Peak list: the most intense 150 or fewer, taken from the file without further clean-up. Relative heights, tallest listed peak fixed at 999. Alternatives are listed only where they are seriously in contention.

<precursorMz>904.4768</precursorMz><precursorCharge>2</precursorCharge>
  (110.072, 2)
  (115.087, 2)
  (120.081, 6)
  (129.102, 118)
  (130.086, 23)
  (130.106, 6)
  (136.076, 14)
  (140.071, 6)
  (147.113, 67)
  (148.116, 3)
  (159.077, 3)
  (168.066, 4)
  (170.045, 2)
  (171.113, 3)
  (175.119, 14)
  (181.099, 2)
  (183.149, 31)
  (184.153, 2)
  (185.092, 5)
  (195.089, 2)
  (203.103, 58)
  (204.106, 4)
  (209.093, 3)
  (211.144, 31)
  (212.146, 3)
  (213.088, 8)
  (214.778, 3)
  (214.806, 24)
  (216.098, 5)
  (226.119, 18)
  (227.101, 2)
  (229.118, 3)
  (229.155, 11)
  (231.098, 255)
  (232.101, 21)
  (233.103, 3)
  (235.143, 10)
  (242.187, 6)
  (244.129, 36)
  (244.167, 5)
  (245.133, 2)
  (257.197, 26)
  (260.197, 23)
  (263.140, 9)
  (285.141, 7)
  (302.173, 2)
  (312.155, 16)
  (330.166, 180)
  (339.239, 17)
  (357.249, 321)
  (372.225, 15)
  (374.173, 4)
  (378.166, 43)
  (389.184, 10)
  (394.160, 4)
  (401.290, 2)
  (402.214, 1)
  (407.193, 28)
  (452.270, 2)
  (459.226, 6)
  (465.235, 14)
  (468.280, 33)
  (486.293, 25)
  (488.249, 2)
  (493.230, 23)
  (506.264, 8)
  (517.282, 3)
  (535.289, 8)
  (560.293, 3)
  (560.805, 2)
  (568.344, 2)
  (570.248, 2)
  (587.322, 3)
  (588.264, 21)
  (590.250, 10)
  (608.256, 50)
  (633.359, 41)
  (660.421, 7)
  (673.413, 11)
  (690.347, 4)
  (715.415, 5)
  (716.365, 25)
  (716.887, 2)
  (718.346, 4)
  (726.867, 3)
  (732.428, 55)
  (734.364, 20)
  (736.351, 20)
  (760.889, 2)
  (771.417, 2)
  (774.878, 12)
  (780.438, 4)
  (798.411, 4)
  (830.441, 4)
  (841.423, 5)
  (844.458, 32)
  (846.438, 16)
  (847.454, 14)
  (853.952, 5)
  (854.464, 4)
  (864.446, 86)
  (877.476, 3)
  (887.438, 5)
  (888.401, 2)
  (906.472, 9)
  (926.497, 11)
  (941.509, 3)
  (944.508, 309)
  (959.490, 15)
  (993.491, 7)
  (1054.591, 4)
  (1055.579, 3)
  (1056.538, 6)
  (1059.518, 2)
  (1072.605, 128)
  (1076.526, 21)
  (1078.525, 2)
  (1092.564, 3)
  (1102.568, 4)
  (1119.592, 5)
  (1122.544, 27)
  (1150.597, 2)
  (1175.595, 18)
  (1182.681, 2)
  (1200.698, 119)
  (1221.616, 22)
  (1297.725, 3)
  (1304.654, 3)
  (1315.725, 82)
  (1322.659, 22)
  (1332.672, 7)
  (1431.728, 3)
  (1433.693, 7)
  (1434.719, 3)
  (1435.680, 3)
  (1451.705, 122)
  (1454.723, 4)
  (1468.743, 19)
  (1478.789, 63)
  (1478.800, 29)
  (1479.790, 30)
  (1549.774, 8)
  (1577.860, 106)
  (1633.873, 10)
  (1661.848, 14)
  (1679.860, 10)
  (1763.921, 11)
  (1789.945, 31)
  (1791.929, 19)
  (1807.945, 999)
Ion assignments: 1807.945 precursor, 357.249 y3, 944.508 y8, 231.098 b2, 330.166 b3, 1072.605 y9, 1451.705 b12, 1200.698 y10, 129.102 y1-18, 1577.860 y13, 864.446 b7, 1315.725 y11, 147.113 y1, 1478.789 y12, 203.103 a2, 732.428 y6, 608.256 b5, 378.166 int. VYD, 633.359 y5, 244.129 int. DK, 468.280 y4-18, 183.149 int. PL-28, 211.144 int. PL, 1479.790 y12 isotope, 407.193 int. YDK, 257.197 int. KK, 486.293 y4, 493.230 b4, 130.086 y1-17, 260.197 y2, 1322.659 b11, 232.101 b2 isotope, 1076.526 b9, 588.264 int. PDVFE, 736.351 b6, 1175.595 b10, 339.239 y3-18, 312.155 b3-18, 846.438 b7-18, 372.225 int. DKK, 465.235 a4, 1661.848 b14, 136.076 Imm-Y, 847.454 y7, 774.878 b13^2+, 926.497 y8-18, 235.143 int. VY-28, 590.250 b5-18, 263.140 int. VY, 506.264 int. VYDK, 535.289 int. YDKK, 213.088 b2-18, 1433.693 b12-18, 242.187 y2-18, 459.226 int. PDVF, 130.106 y1-18 isotope, 120.081 Imm-F, 853.952 y14^2+, 374.173 int. FEP, 1054.591 y9-18, 204.106 a2 isotope, 718.346 b6-18, 148.116 y1 isotope, 209.093 int. EP-18, 233.103 b2 2nd isotope, 1055.579 y9-17, 1304.654 b11-18, 212.146 int. PL isotope, 1297.725 y11-18, 229.118 int. EV, 227.101 int. EP, 1182.681 y10-18, 184.153 int. PL-28 isotope, 302.173 a3, 245.133 int. DK isotope
Best candidate: TEVYDKKPDVFEPLK
Reliability: 99%
Modifications: none
Precursor mass error: -0.7 ppm
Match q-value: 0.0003
Neutral mass: 1806.939 Da
Residues the ladder does not order: none

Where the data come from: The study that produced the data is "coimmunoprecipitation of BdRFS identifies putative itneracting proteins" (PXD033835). Sample origin: Brachypodium distachyon. Digestion protease: trypsin. Acquisition was done on Q Exactive HF. Peaks come from MaxQuant's processed lists, in which most multiply charged fragments are given as 1+.